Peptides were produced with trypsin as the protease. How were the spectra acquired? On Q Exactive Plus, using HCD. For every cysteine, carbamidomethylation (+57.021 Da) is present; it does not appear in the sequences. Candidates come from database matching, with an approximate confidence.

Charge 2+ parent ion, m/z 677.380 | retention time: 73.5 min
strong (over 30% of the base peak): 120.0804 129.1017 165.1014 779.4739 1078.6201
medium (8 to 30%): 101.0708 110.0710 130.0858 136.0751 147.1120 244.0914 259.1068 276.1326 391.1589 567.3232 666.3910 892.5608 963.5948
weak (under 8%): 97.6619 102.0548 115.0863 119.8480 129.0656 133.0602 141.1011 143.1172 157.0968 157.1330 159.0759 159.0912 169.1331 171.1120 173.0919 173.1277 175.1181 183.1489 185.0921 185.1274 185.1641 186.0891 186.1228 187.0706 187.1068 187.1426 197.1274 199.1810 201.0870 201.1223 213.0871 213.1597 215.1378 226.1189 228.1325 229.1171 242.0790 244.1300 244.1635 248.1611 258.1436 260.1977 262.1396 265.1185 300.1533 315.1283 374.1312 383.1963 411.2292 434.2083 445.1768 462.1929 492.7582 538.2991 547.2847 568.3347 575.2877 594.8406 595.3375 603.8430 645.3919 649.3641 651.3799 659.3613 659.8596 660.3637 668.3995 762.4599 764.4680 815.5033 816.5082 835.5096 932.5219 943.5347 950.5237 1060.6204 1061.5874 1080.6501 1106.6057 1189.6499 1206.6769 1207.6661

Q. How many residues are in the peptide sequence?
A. 11 residues in total.

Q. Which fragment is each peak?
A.
120.0804 immonium F
1078.6201 y9
129.1017 y1-H2O
779.4739 y6
136.0751 immonium Y
147.1120 y1
276.1326 b2
963.5948 y8
892.5608 y7
391.1589 b3
666.3910 y5
130.0858 y1-NH3
259.1068 b2-NH3
567.3232 y4
244.0914 int(QN(deam))
101.0708 immonium Q
595.3375 y10-NH3++
1061.5874 y9-NH3
462.1929 b4
185.1641 int(LV-CO)
300.1533 int(N(deam)AL)
374.1312 b3-NH3
185.1274 int(AL)
248.1611 y2
594.8406 y10-H2O++
157.1330 int(AL-CO)
315.1283 int(QN(deam)A)
603.8430 y10++
187.0706 int(N(deam)A)
547.2847 a5
159.0759 int(N(deam)A-CO)
649.3641 y5-NH3
1060.6204 y9-H2O
445.1768 b4-NH3
213.1597 int(LV)
762.4599 y6-NH3
1106.6057 b9
411.2292 y3
943.5347 b8
575.2877 b5
1206.6769 y10
265.1185 int(YT)

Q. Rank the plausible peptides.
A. FQN(deam)ALLVRYTK - very high, 99%

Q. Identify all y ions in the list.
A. y1, y2, y3, y4, y5, y6, y7, y8, y9 and y10.

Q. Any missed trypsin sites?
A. The sequence shows 1: after R8.

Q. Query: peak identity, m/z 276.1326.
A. The m/z 276.1326 peak is b2, meaning the first 2 residues (FQ), charge 1+.

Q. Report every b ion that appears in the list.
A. b2, b3, b4, b5, b8 and b9.